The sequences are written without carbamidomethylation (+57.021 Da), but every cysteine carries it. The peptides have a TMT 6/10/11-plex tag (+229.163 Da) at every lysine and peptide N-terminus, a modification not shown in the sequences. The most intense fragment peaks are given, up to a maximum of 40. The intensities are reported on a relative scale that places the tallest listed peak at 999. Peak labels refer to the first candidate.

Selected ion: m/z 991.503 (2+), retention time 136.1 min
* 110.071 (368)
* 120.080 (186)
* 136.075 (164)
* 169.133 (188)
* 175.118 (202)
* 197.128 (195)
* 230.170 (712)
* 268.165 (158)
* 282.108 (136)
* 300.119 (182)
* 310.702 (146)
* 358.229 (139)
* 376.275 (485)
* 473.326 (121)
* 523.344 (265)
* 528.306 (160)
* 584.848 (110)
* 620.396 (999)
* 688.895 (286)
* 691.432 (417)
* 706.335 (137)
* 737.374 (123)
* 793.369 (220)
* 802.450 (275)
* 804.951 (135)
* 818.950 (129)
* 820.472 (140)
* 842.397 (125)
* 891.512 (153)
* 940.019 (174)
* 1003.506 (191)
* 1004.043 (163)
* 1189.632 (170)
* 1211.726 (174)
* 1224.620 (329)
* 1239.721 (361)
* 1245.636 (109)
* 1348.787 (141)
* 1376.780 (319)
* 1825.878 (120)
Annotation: {"175.118": "y1 +R", "737.374": "y6", "1189.632": "y10", "358.229": "b1 +Q", "706.335": "b4 +CST", "793.369": "b5 +S", "1003.506": "b7 +PL", "1245.636": "b9 +LE", "120.080": "imm(F)", "230.170": "intact tag"}
Sequences that fit:
1. QCSTSPLLEACAFLR | 90%
PTMs: only the fixed ones; Calculated mass: 1980.9964 Da; Matched intensity: 24%; Observed mass: 1980.991 Da

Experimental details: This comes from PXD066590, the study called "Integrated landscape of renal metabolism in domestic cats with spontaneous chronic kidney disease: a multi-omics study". The sample was taken from Felis catus. Experimental condition: material: kidney cortex. Proteolysis was carried out with trypsin. The instrument in this experiment was Orbitrap Fusion Lumos.